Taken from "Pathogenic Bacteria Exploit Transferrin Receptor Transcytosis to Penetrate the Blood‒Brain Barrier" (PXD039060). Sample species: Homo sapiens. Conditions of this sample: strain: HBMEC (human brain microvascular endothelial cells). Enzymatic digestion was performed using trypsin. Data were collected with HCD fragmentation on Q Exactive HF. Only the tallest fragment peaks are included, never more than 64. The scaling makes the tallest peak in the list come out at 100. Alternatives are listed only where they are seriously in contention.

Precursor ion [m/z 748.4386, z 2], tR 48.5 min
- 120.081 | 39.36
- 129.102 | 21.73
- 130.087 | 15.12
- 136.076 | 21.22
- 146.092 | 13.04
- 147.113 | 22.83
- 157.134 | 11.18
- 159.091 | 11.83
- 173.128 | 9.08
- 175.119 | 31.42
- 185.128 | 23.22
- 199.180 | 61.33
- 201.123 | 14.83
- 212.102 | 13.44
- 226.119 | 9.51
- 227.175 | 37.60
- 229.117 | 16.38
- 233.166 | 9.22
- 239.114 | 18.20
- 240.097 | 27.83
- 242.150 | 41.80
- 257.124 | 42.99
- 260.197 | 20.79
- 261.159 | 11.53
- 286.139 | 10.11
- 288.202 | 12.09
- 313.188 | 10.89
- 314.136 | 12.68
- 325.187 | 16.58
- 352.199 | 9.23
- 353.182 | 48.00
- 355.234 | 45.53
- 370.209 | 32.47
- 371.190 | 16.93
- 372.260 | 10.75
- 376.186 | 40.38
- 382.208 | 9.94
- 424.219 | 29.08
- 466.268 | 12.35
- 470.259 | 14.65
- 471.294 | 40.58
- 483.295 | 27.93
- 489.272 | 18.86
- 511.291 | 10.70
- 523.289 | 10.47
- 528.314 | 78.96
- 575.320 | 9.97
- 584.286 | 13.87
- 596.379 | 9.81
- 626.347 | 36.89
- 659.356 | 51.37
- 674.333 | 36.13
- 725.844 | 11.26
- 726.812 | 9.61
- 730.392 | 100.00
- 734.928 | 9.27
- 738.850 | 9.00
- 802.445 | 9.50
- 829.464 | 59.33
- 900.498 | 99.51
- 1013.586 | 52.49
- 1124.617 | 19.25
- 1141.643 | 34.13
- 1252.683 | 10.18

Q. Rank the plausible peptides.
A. ILQQLAVAMGPNIK, probability 99%

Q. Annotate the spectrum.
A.
y1-H2O	129.102
y1-NH3	130.087
y1	147.113
int. LA-CO	157.134
int. LA	185.128
a2	199.180
int. PN	212.102
b2	227.175
int. LQ	242.150
int. QQ	257.124
y2	260.197
int. QLA	313.188
int. PNI	325.187
b3	355.234
int. LQQ	370.209
int. GPNI	382.208
b4-NH3	466.268
y4	471.294
b4	483.295
y5-NH3	511.291
y5	528.314
b5	596.379
y6	659.356
y7	730.392
y8	829.464
y9	900.498
y10	1013.586
y11-NH3	1124.617
y11	1141.643
y12-NH3	1252.683

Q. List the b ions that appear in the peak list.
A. b2, b3, b4 and b5.

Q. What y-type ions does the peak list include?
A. y1, y2, y4, y5, y6, y7, y8, y9, y10 and y11.

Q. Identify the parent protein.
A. Cytoskeleton-associated protein 5 (CKAP5, Q14008), residues 923 to 936.

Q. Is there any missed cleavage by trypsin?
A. No, none.